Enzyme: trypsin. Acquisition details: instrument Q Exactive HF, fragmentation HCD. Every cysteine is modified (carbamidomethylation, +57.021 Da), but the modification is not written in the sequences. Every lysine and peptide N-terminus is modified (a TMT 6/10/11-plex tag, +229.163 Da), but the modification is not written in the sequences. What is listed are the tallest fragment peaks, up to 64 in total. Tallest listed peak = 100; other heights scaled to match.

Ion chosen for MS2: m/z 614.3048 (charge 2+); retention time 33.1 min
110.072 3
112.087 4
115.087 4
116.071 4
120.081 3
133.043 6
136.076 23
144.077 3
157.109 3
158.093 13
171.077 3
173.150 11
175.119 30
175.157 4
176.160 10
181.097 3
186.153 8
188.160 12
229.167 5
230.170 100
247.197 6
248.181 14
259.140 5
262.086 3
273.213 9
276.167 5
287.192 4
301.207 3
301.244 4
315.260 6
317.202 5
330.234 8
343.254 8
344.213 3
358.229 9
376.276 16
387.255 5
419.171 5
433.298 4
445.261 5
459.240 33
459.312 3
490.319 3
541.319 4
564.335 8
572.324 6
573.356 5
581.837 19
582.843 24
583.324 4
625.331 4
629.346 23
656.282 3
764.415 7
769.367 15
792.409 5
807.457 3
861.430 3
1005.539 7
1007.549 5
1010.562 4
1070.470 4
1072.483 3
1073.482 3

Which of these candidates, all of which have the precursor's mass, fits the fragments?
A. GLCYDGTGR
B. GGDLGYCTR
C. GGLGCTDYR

Candidate B.

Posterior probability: 0.99
What each peak is: 175.119 = y1, 276.167 = y2, 656.282 = y5, 769.367 = y6, 287.192 = b1, 344.213 = b2, 459.240 = b3, 572.324 = b4, 629.346 = b5, 792.409 = b6, 157.109 = y1-H2O, 158.093 = y1-NH3, 259.140 = y2-NH3, 419.171 = y3-NH3, 764.415 = a6, 112.087 = immonium R-NH3, 133.043 = immonium C(cam), 136.076 = immonium Y, 230.170 = tag ion